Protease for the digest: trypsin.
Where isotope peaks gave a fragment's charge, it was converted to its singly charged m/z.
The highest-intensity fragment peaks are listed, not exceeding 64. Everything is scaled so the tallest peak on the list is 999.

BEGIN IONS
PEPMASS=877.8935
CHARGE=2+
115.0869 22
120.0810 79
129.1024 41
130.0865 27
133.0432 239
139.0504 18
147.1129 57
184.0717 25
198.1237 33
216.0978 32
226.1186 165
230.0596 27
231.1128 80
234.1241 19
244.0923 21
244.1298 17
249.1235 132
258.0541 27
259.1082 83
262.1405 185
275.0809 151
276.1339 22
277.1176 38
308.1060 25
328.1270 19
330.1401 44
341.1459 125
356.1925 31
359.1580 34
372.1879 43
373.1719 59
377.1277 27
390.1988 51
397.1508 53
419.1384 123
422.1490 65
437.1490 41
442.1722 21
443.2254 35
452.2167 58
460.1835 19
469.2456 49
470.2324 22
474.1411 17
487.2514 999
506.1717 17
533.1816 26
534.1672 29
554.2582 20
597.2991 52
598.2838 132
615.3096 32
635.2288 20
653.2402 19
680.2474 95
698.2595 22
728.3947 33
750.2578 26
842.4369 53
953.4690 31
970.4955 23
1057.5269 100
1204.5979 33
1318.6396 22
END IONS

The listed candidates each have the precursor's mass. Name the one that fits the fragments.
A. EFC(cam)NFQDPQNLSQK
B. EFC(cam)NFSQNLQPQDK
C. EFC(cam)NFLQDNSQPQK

Candidate B, EFC(cam)NFSQNLQPQDK. b and y ion matches: 7 for A, 14 for B and 7 for C.

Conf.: 99%
Peak annotations:
* 147.1129 = y1
* 262.1405 = y2
* 390.1988 = y3
* 487.2514 = y4
* 615.3096 = y5
* 728.3947 = y6
* 842.4369 = y7
* 970.4955 = y8
* 1057.5269 = y9
* 1204.5979 = y10
* 1318.6396 = y11
* 277.1176 = b2
* 437.1490 = b3
* 698.2595 = b5
* 129.1024 = y1-H2O
* 130.0865 = y1-NH3
* 244.1298 = y2-H2O
* 372.1879 = y3-H2O
* 373.1719 = y3-NH3
* 469.2456 = y4-H2O
* 597.2991 = y5-H2O
* 598.2838 = y5-NH3
* 953.4690 = y8-NH3
* 259.1082 = b2-H2O
* 419.1384 = b3-H2O
* 533.1816 = b4-H2O
* 534.1672 = b4-NH3
* 680.2474 = b5-H2O
* 249.1235 = a2
* 198.1237 = internal QP-CO
* 216.0978 = internal SQ
* 226.1186 = internal QP
* 244.0923 = internal QD
* 275.0809 = internal C(cam)N
* 308.1060 = internal FC(cam)
* 330.1401 = internal SQN
* 341.1459 = internal PQD
* 356.1925 = internal QNL
* 422.1490 = internal FC(cam)N
* 443.2254 = internal SQNL
* 120.0810 = immonium F
* 133.0432 = immonium C(cam)